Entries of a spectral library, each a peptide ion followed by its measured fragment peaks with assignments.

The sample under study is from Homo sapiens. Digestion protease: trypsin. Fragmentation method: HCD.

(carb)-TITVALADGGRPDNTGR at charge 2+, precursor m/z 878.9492
(240.133,0.03) "b2-H2O"
(333.186,0.02) "y3"
(341.181,0.10) "b3-H2O"
(359.191,0.06) "b3"
(440.249,0.13) "b4-H2O"
(447.230,0.42) "y4"
(458.260,0.08) "b4"
(465.230,1.00) "y9(2+)"
(483.231,0.02) "internal RPDN"
(522.744,0.02) "y10(2+)"
(529.296,0.14) "b5"
(642.286,0.01) "y6-NH3"
(642.383,0.05) "b6"
(650.320,0.01) "y13(2+)"
(659.310,0.13) "y6"
(680.320,0.02)
(713.417,0.02) "b7"
(766.366,0.07)
(835.434,0.02)
(848.430,0.03)
(856.935,0.10)
(857.444,0.71)
(861.433,0.02)
(869.939,0.11) "p-H2O(2+)"
(870.436,0.50) "p-NH3(2+)"
(912.429,0.03) "y9-NH3"
(929.454,0.13) "y9"
(1027.457,0.06) "y10-NH3"
(1044.482,0.02) "y10"
(1098.515,0.08)
(1115.522,0.02) "y11"
(1139.457,0.02)
(1211.576,0.05) "y12-NH3"
(1267.643,0.02)
(1282.618,0.08) "y13-NH3"
(1283.605,0.04)
(1293.638,0.02) "b13-NH3"
(1299.638,0.01) "y13"
(1300.645,0.02)
(1310.667,0.26) "b13"
(1381.682,0.02) "y14-NH3"
(1482.736,0.02) "y15-NH3"
(1582.761,0.03)
(1600.776,0.01)
(1601.784,0.02)
Match probability: 99%

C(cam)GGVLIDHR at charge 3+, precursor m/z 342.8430
(110.071,0.05) "immonium H"
(116.016,0.07)
(127.050,0.04)
(129.102,0.12) "internal GV-CO"
(133.043,0.14) "a1"
(144.011,0.04)
(145.042,0.03)
(156.076,0.01)
(156.592,0.07) "y2(2+)"
(157.097,0.04) "internal GV"
(157.108,0.02) "y1-H2O"
(158.092,0.02) "y1-NH3"
(169.097,0.01)
(173.037,0.06)
(173.580,0.01)
(175.118,0.24) "y1"
(185.164,0.03) "internal VL-CO"
(186.123,0.02)
(190.064,0.02) "a2"
(196.587,0.03)
(199.180,0.09) "internal LI-CO"
(201.032,0.06)
(205.100,0.01) "y3-H2O(2+)"
(213.159,0.02) "internal VL"
(214.105,0.04) "y3(2+)"
(214.118,0.11) "internal GGV"
(218.059,0.06) "b2"
(227.175,0.02) "internal LI"
(252.145,0.01)
(253.092,0.02) "internal DH"
(257.069,0.01) "b3-H2O"
(258.053,0.03)
(261.642,0.01) "y4-H2O(2+)"
(270.180,0.03) "internal GVL"
(270.647,0.06) "y4(2+)"
(274.121,0.02)
(275.080,0.25) "b3"
(277.140,0.02)
(283.139,0.01)
(294.166,0.06) "y2-H2O"
(295.150,0.02) "y2-NH3"
(299.207,0.03)
(312.177,1.00) "y2"
(318.183,0.01) "y5-H2O(2+)"
(327.189,0.14) "y5(2+)"
(327.201,0.05) "internal GGVL"
(328.142,0.02)
(329.126,0.06)
(337.166,0.01) "p-NH3(3+)"
(346.153,0.19) "a4"
(356.137,0.03) "b4-H2O"
(357.121,0.06)
(374.148,0.21) "b4"
(376.723,0.02) "y6(2+)"
(405.233,0.02) "y7(2+)"
(409.193,0.03) "y3-H2O"
(410.177,0.01) "y3-NH3"
(427.203,0.28) "y3"
(433.744,0.02) "y8(2+)"
(442.210,0.03)
(459.237,0.05) "a5"
(469.221,0.01) "b5-H2O"
(487.231,0.05) "b5"
(522.277,0.02) "y4-H2O"
(540.287,0.20) "y4"
(635.362,0.01) "y5-H2O"
(653.370,0.11) "y5"
Match probability: 99%

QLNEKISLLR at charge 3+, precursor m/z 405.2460
(110.071,0.01)
(120.081,0.05)
(129.066,0.04)
(129.102,0.30)
(130.086,0.02)
(136.075,0.02)
(141.066,0.02)
(143.117,0.03)
(147.113,0.03)
(156.113,0.02)
(158.092,0.03) "y1-NH3"
(159.091,0.01)
(169.133,0.01)
(173.128,0.05) "internal IS-CO"
(175.119,0.19) "y1"
(187.144,0.01)
(196.144,0.08)
(197.128,0.29)
(197.165,0.01)
(199.180,0.03)
(201.123,0.06) "internal IS"
(214.155,0.06) "a2"
(216.098,0.03) "internal NE-CO"
(222.123,0.01)
(224.139,0.07) "b2-H2O"
(225.123,0.05) "b2-NH3"
(226.082,0.03) "internal NE-H2O"
(228.134,0.02) "internal LN"
(240.134,0.09) "internal EK-H2O"
(242.149,0.01) "b2"
(244.092,0.08) "internal NE"
(258.145,0.02) "internal EK"
(261.155,0.04)
(271.175,0.07) "y2-NH3"
(280.644,0.06)
(288.202,0.18) "y2"
(289.158,0.03)
(289.651,0.02)
(290.143,0.01)
(296.195,0.01) "internal ISL-H2O"
(301.205,0.01) "y5(2+)"
(314.206,0.01) "internal ISL"
(336.166,0.02)
(337.148,0.05)
(338.137,0.02)
(338.181,0.07) "b3-H2O"
(339.164,0.10) "b3-NH3"
(340.707,0.07)
(341.204,0.03)
(345.699,0.07)
(348.146,0.01)
(353.216,0.01)
(354.176,0.01) "internal NEK-H2O"
(354.704,0.07) "b6-H2O(2+)"
(355.160,0.03)
(356.739,0.02) "y6-NH3(2+)"
(365.252,0.06) "y6(2+)"
(372.187,0.02) "internal NEK"
(374.239,0.03)
(393.235,0.02)
(393.569,0.02)
(399.243,0.18) "p-H2O(3+)"
(401.286,0.20) "y3"
(420.767,0.05) "y7-H2O(2+)"
(429.773,0.02) "y7(2+)"
(434.766,0.03)
(439.226,0.03)
(457.276,0.01)
(467.221,0.10) "b4-H2O"
(468.206,0.05) "b4-NH3"
(468.785,0.04)
(469.280,0.04)
(470.309,0.04) "y4-H2O"
(471.296,0.03) "y4-NH3"
(478.281,0.05) "y8-NH3(2+)"
(484.250,0.03)
(485.272,0.04) "internal LNEK"
(486.794,0.12) "y8(2+)"
(488.318,1.00) "y4"
(492.279,0.02)
(503.281,0.03)
(543.335,0.04) "y9(2+)"
(561.265,0.05)
(578.287,0.02)
(579.280,0.02)
(583.288,0.02)
(583.390,0.02) "y5-H2O"
(584.381,0.01) "y5-NH3"
(595.318,0.12) "b5-H2O"
(596.309,0.05)
(598.851,0.06)
(601.402,0.44) "y5"
(611.388,0.03)
(616.367,0.01)
(691.377,0.02)
(695.285,0.01)
(709.380,0.03) "b6-NH3"
(729.497,0.11) "y6"
(840.529,0.01) "y7-H2O"
(858.537,0.03) "y7"
Match probability: 99%

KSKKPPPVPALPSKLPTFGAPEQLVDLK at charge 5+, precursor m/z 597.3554
(214.156,0.05)
(216.135,0.17) "b2"
(227.103,0.50) "internal PE"
(242.188,0.06) "y2-H2O"
(244.130,0.12)
(260.198,1.00) "y2"
(282.182,0.20) "internal PAL"
(294.184,0.05) "internal PPV"
(309.192,0.15)
(313.188,0.17) "internal PSK"
(324.192,0.05)
(328.187,0.20) "internal LVD"
(333.719,0.06) "b6(2+)"
(337.151,0.04) "internal PEQ-H2O"
(344.232,0.07) "b3"
(353.183,0.06)
(355.163,0.40) "internal PEQ"
(363.241,0.06)
(374.249,0.05)
(375.226,0.37) "y3"
(382.247,0.06) "b7(2+)"
(391.235,0.26) "internal PPPV"
(403.199,0.06) "internal PTFG"
(404.198,0.07)
(417.780,0.20)
(423.269,0.14) "b8-NH3(2+)"
(426.275,0.13) "internal LPSK"
(431.781,0.44) "b8(2+)"
(438.233,0.07)
(439.228,0.06)
(456.235,0.05)
(462.269,0.05) "y8-H2O(2+)"
(462.758,0.12) "y8-NH3(2+)"
(468.249,0.15) "internal PEQL"
(471.269,0.48) "y8(2+)"
(472.324,0.16) "b4"
(474.234,0.11) "internal PTFGA"
(474.296,0.42) "y4"
(480.307,0.15) "b9(2+)"
(501.829,0.06)
(515.826,0.51) "b10(2+)"
(558.371,0.07)
(558.876,0.10)
(563.861,0.05) "b11-NH3(2+)"
(567.304,0.07)
(572.370,0.59) "b11(2+)"
(587.381,0.53) "y5"
(599.268,0.07)
(624.375,0.06) "internal PSKLPT"
(633.873,0.06)
(635.400,0.05)
(648.430,0.04) "b6-H2O"
(652.372,0.06)
(657.733,0.06) "b19(3+)"
(665.318,0.07)
(666.434,0.07) "b6"
(668.450,0.05)
(672.421,0.07)
(682.334,0.22)
(692.411,0.13)
(697.425,0.05) "y6-H2O"
(698.411,0.39) "y6-NH3"
(715.438,0.28) "y6"
(734.459,0.16)
(759.421,0.04)
(765.502,0.06)
(768.456,0.16)
(784.884,0.07)
(786.408,0.06)
(800.478,0.06)
(809.444,0.07)
(811.002,0.06)
(811.428,0.05)
(828.464,0.19) "y15(2+)"
(829.479,0.11)
(834.545,0.06)
(844.480,0.31) "y7"
(854.486,0.05)
(862.553,0.76) "b8"
(872.511,0.05)
(881.506,0.08)
(882.490,0.08)
(899.502,0.38)
(902.541,0.05)
(905.510,0.06)
(924.515,0.05) "y8-NH3"
(933.593,0.05)
(941.540,0.46) "y8"
(942.531,0.27)
(975.654,0.05)
(1012.581,0.06) "y9"
(1015.642,0.07)
(1021.622,0.06) "b20(2+)"
(1022.606,0.07)
(1030.651,0.19) "b10"
(1126.612,0.05)
(1143.736,0.30) "b11"
(1144.723,0.23)
(1180.686,0.07)
(2318.478,0.04)
Match probability: 99%